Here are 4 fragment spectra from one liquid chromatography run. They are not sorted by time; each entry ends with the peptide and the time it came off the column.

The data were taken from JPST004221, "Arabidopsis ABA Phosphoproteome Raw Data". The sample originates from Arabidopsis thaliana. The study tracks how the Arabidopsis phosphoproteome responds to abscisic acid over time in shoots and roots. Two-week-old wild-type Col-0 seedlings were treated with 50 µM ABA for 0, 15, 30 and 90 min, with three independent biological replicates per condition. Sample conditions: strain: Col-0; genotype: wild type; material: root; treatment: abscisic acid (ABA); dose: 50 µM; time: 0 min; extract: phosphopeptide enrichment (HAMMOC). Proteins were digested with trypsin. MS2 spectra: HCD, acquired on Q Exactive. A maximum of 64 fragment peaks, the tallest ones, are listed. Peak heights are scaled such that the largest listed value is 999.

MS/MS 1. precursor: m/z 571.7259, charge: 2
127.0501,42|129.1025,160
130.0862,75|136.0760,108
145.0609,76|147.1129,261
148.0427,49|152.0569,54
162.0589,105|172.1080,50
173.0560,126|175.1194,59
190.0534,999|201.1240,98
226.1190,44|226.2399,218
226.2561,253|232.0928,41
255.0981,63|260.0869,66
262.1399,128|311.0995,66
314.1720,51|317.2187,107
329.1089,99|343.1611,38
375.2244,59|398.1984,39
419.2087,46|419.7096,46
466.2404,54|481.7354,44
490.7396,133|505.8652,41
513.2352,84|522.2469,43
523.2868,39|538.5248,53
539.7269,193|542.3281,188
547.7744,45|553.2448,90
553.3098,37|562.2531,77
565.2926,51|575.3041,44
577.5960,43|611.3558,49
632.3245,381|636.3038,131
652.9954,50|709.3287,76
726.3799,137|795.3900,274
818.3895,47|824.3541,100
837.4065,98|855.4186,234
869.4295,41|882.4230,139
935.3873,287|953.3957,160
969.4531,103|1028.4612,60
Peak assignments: 147.11: y1 +K; 317.22: y3 +GL; 542.33: y5 +PQ; 709.33: y6 +S(ph); 824.35: y7 +D; 953.40: y8 +E; 190.05: b1 +(ac)-M(ox); 129.10: y1-H2O; 130.09: y1-NH3; 611.36: y6-H3PO4; 726.38: y7-H3PO4; 855.42: y8-H3PO4; 935.39: y8-H2O; 255.10: b2-CH4SO; 162.06: a1; 539.73: precursor-CH4SO^2
Peptide call: (ac)-M(ox)EDS(ph)PQGLK
Confidence in the match: confident
Runners-up: -
Eluted at 33.8 min

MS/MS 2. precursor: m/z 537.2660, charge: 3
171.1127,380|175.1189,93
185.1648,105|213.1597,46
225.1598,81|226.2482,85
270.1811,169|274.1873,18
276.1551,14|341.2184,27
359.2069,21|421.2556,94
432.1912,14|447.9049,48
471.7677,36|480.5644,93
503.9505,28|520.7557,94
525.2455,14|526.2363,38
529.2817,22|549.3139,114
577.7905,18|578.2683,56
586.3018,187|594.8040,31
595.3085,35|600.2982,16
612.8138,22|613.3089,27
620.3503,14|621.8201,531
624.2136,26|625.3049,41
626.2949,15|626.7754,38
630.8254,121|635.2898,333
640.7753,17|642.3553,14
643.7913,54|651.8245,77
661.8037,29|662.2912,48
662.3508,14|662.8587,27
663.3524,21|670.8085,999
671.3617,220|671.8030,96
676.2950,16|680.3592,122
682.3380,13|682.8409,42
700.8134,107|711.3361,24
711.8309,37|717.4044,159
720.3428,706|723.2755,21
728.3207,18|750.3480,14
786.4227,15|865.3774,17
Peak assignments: 175.12: y1 +R; 274.19: y2 +V; 421.26: y3 +F; 549.31: y4 +Q; 620.35: y5 +A; 717.40: y6 +P; 359.21: y6^2; 520.76: y8^2 +RS(ph); 578.27: y9^2 +D; 635.29: y10^2 +N; 670.81: y11^2 +A; 720.34: y12^2 +V; 480.56: y12^3; 171.11: b2 +GL; 270.18: b3 +V; 341.22: b4 +A; 786.42: y7-H3PO4; 471.77: y8-H3PO4^2; 529.28: y9-H3PO4^2; 586.30: y10-H3PO4^2; 626.78: y10-NH3^2; 621.82: y11-H3PO4^2; 661.80: y11-H2O^2; 662.29: y11-NH3^2; 711.34: y12-H2O^2; 711.83: y12-NH3^2; 185.16: int(LV-CO); 213.16: int(LV)
Peptide call: GLVANDRS(ph)PAQFVR
Confidence in the match: confident
Runners-up: -
Eluted at 60.9 min

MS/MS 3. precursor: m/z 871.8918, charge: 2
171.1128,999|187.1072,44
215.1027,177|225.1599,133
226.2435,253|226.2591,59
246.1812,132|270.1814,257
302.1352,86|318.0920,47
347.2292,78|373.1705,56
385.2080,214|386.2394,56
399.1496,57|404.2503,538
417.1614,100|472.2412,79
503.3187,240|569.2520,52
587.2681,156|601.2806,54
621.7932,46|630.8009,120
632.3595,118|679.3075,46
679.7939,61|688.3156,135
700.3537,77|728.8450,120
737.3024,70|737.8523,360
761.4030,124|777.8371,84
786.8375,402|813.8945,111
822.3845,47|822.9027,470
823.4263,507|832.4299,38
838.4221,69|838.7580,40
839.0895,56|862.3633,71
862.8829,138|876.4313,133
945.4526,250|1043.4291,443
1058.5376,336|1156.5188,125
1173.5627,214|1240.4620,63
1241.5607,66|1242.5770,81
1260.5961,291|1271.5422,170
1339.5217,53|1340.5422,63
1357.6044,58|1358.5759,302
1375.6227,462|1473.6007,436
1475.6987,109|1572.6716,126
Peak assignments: 246.18: y2 +VK; 347.23: y3 +T; 404.25: y4 +G; 503.32: y5 +V; 632.36: y6 +E; 761.40: y7 +E; 876.43: y8 +D; 1043.43: y9 +S(ph); 1156.52: y10 +L; 1271.54: y11 +D; 1358.58: y12 +S; 679.79: y12^2; 1473.60: y13 +D; 737.30: y13^2; 1572.67: y14 +V; 786.84: y14^2; 171.11: b2 +AV; 270.18: b3 +V; 385.21: b4 +D; 472.24: b5 +S; 587.27: b6 +D; 700.35: b7 +L; 1240.46: b11; 1339.52: b12 +V; 386.24: y4-H2O; 945.45: y9-H3PO4; 1058.54: y10-H3PO4; 1173.56: y11-H3PO4; 1260.60: y12-H3PO4; 630.80: y12-H3PO4^2; 1375.62: y13-H3PO4; 688.32: y13-H3PO4^2; 737.85: y14-H3PO4^2; 777.84: y14-H2O^2; 569.25: b6-H2O; 1241.56: b12-H3PO4; 822.90: precursor-H3PO4^2; 862.88: precursor-H2O^2; 187.11: int(VD-CO); 215.10: int(VD); 302.14: int(VDS); 318.09: int(DSD); 417.16: int(VDSD)
Peptide call: AVVDSDLS(ph)DEEVGTVK
Confidence in the match: confident
Runners-up: -
Eluted at 66.0 min

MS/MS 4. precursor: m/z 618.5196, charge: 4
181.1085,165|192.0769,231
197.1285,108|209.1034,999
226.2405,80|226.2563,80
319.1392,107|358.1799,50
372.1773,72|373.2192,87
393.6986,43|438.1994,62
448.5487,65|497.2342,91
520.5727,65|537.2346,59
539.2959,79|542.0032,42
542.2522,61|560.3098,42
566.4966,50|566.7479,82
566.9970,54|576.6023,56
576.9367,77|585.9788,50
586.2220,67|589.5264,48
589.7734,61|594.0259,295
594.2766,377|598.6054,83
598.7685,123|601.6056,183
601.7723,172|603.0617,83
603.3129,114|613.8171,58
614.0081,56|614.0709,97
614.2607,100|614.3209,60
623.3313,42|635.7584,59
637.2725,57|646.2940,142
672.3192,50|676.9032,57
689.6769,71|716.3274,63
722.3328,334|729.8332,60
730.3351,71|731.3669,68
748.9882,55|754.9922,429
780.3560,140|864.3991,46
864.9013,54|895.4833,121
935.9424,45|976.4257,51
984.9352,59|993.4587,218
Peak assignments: 373.22: y3 +PTR; 637.27: y5 +PS(ph); 319.14: y5^2; 993.46: y8 +PMK; 497.23: y8^2; 672.32: y12^2; 448.55: y12^3; 729.83: y13^2 +D; 780.36: y14^2 +T; 520.57: y14^3; 864.40: y16^2 +PA; 576.60: y16^3; 754.99: y21^3; 566.50: y21^4; 209.10: b2 +AH; 539.30: y5-H3PO4; 895.48: y8-H3PO4; 623.33: y12-H3PO4^2; 731.37: y14-H3PO4^2; 984.94: y19-H3PO4^2; 646.29: b7-H3PO4; 372.18: b8-H3PO4^2; 181.11: a2; 594.03: precursor-H3PO4^4; 614.26: precursor-NH3^4; 197.13: int(PV); 566.75: y21^4 13C; 567.00: y21^4 13C2; 576.94: y16^3 13C; 594.28: precursor-H3PO4^4 13C; 730.34: y13^2 13C; 864.90: y16^2 13C
Peptide call: AHPVDGS(ph)PATDGGHVPMKPS(ph)PTR
Confidence in the match: confident
Runners-up: -
Eluted at 42.6 min